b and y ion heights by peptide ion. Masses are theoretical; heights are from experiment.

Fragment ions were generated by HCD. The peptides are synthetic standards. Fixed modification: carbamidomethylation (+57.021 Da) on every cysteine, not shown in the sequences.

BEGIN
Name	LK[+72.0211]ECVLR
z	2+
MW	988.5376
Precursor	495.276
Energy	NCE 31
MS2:
175.119 <746> = y1+
288.203 <332> = y2+
314.207 <999> = b2+
387.271 <234> = y3+
443.250 <176> = b3+
547.302 <20> = y4+
815.433 <5> = b6+
END

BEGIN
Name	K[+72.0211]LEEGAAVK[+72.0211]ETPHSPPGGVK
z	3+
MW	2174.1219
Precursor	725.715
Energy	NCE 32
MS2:
147.113 <337> = y1+
246.181 <84> = y2+
314.207 <718> = b2+
315.161 <95> = b5++
360.224 <8> = y4+
389.714 <53> = y8++
438.240 <74> = y9++
443.250 <469> = b3+
457.277 <200> = y5+
553.285 <16> = y11++
554.330 <999> = y6+
572.293 <150> = b4+
641.362 <451> = y7+
653.344 <272> = y12++
700.351 <52> = b6+
702.878 <152> = y13++
738.396 <244> = y14++
773.915 <219> = y15++
778.421 <171> = y8+
802.426 <420> = y16++
866.947 <230> = y17++
875.473 <971> = y9+
908.460 <860> = b16++
931.468 <384> = y18++
976.521 <269> = y10+
988.010 <73> = y19++
1105.564 <329> = y11+
1305.680 <423> = y12+
1404.748 <68> = y13+
1475.785 <10> = y14+
1603.844 <27> = y16+
END

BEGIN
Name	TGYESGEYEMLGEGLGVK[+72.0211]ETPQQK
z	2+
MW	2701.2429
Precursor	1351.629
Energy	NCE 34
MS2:
275.171 <257> = y2+
500.283 <999> = y4+
601.330 <271> = y5+
930.489 <179> = y7+
1086.579 <170> = y9+
1442.749 <396> = y13+
END

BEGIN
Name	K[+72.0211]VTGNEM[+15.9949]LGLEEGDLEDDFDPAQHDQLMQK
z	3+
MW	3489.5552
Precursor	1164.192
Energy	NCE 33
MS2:
147.113 <108> = y1+
275.171 <171> = y2+
300.192 <327> = b2+
401.239 <288> = b3+
406.212 <242> = y3+
519.296 <130> = y4+
598.298 <300> = y10++
647.354 <180> = y5+
762.381 <330> = y6+
899.440 <354> = y7+
1098.536 <88> = y9+
1115.981 <80> = y19++
1195.589 <999> = y10+
END

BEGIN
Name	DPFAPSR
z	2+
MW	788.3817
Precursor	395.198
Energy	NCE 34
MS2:
175.119 <832> = y1+
213.087 <270> = b2+
262.151 <179> = y2+
337.685 <59> = y6++
359.204 <810> = y3+
360.155 <117> = b3+
430.241 <882> = y4+
431.193 <32> = b4+
577.309 <999> = y5+
674.362 <45> = y6+
END